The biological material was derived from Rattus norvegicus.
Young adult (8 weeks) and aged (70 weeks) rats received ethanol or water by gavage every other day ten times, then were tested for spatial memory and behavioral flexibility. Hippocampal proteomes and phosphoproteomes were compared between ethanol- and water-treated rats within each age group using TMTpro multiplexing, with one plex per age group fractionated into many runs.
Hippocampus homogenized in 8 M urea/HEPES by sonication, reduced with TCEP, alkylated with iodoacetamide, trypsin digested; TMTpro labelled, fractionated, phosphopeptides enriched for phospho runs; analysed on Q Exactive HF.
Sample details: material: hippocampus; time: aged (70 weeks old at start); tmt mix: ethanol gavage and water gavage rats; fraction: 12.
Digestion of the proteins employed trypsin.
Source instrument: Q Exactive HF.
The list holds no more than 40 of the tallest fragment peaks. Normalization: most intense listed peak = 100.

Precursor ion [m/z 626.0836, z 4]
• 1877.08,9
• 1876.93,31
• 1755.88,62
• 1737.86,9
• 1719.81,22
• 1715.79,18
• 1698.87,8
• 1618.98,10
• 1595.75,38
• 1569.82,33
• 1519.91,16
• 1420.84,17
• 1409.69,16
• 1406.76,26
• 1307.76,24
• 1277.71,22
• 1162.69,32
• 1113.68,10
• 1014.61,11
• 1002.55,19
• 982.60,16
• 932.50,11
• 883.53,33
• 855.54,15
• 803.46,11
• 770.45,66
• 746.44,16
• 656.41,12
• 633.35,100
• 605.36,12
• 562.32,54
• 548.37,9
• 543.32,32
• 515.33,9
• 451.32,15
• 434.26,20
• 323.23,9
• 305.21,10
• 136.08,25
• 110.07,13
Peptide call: (+304.21)-EQAIGEYEDLRAENQK(+304.21), 99%
Elemental formula: C95[13C]14H175N25[15N]4O37
Calculated monoisotopic mass: 2500.3055 Da
Mass error: -0.1 ppm
Bonds covered: 10 of 15
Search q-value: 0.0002
Protein's organism: Rattus norvegicus
Order not fixed by the main ion series: L10-Q15
Identified fragments:
• 1877.08,9 none
• 1876.93,31 none
• 1755.88,62 y12
• 1737.86,9 y12-H2O
• 1719.81,22 none
• 1715.79,18 none
• 1698.87,8 y11
• 1618.98,10 none
• 1595.75,38 none
• 1569.82,33 y10
• 1519.91,16 none
• 1420.84,17 none
• 1409.69,16 none
• 1406.76,26 y9
• 1307.76,24 none
• 1277.71,22 y8
• 1162.69,32 y7
• 1113.68,10 none
• 1014.61,11 none
• 1002.55,19 none
• 982.60,16 none
• 932.50,11 b6
• 883.53,33 none
• 855.54,15 none
• 803.46,11 b5
• 770.45,66 none
• 746.44,16 b4
• 656.41,12 none
• 633.35,100 b3
• 605.36,12 a3
• 562.32,54 b2
• 548.37,9 none
• 543.32,32 none
• 515.33,9 none
• 451.32,15 y1
• 434.26,20 b1
• 323.23,9 none
• 305.21,10 cleaved tag
• 136.08,25 imm Y
• 110.07,13 none